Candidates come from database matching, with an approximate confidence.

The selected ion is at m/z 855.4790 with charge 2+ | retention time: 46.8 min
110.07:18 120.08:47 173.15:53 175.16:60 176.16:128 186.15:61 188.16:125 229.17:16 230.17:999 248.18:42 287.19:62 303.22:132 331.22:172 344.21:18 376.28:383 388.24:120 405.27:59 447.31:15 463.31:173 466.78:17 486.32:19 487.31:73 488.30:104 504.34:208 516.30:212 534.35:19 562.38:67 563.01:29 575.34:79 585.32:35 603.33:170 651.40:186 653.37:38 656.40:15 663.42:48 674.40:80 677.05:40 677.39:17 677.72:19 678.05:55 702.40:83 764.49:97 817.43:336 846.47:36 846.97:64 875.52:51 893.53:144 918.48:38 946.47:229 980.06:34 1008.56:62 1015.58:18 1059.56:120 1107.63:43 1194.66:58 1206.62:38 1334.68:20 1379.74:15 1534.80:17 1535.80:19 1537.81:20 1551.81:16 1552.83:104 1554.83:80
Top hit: [TMT6plex]-TGQSVDELFQK[TMT6plex]
ID confidence: almost certain, 99%
Modifications: a TMT 6/10/11-plex tag on the N-terminus and a TMT 6/10/11-plex tag on K11 | Precursor mass error: +1.9 ppm | Matched intensity: 75% | Residues the ladder does not order: none
Identified fragments: [(376.28, "y1"), (504.34, "y2"), (651.40, "y3"), (764.49, "y4"), (893.53, "y5"), (1008.56, "y6"), (1107.63, "y7"), (1194.66, "y8"), (1379.74, "y10"), (331.22, "b1"), (388.24, "b2"), (516.30, "b3"), (603.33, "b4"), (702.40, "b5"), (817.43, "b6"), (946.47, "b7"), (1059.56, "b8"), (1206.62, "b9"), (1334.68, "b10"), (486.32, "y2-H2O"), (487.31, "y2-NH3"), (875.52, "y5-H2O"), (585.32, "b4-H2O"), (303.22, "a1"), (488.30, "a3"), (575.34, "a4"), (674.40, "a5"), (918.48, "a7"), (846.47, "p-H2O²⁺"), (846.97, "p-NH3²⁺"), (120.08, "F immonium"), (230.17, "whole tag")]

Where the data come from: Source organism: Mus musculus. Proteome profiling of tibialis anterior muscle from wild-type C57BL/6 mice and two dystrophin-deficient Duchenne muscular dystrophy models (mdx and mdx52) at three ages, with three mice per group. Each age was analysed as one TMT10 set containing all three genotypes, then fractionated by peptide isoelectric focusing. Experimental condition: strain: C57BL/6 background; material: tibialis anterior muscle; health: mixed: healthy and Duchenne muscular dystrophy models; time: 80 weeks of age; multiplexed genotypes: wild type, mdx, mdx52 (3 mice each); fraction: IEF fraction 41. Cleavage enzyme: trypsin. MS2 spectra: HCD, acquired on Q Exactive.